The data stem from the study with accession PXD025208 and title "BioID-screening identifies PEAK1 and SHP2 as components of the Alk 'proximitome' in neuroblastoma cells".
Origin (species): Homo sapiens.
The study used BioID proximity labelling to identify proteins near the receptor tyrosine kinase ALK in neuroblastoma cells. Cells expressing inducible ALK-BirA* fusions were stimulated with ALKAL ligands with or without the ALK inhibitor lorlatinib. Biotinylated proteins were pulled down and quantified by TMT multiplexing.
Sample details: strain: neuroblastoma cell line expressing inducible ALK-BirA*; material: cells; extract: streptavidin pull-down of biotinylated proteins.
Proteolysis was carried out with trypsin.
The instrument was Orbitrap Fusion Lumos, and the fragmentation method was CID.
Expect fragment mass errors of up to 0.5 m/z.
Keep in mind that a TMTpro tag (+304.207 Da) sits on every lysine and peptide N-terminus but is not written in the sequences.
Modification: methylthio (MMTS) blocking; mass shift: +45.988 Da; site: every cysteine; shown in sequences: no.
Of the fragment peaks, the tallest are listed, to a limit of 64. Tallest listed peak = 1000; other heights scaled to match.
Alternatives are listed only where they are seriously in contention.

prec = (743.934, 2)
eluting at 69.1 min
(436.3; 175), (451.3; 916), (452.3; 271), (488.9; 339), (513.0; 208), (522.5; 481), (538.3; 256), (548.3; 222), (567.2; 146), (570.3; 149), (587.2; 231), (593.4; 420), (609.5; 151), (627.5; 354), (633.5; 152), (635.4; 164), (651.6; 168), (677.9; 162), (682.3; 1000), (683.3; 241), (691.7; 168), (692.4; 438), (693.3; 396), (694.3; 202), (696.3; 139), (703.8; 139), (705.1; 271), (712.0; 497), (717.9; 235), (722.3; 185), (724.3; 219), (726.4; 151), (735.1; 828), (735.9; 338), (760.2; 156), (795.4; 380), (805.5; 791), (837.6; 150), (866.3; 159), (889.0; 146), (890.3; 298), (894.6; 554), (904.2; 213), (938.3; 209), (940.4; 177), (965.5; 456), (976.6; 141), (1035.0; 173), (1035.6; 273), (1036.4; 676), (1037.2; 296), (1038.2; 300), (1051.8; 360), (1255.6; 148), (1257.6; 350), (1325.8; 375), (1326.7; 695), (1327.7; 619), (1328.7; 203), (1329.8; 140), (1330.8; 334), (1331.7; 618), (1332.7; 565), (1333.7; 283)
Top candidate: MMDIVAAK, probability 99%
Modified residues: only the fixed ones | Elemental formula: C53[13C]14H117N11[15N]4O17S2 | Intensity explained: 37% | Bonds covered: 7 of 7 | Neutral mass: 1485.853 Da | Residues whose order the peaks leave open: none
Peak identities:
682.3  b3
451.3  y1
735.1  prec-18^2+
805.5  y5
1036.4  b7
522.5  y2
965.5  b6
692.4  y4
593.4  y3
795.4  b4
1051.8  y7
452.3  y1 M+1
683.3  b3 M+1
436.3  b1
567.2  b2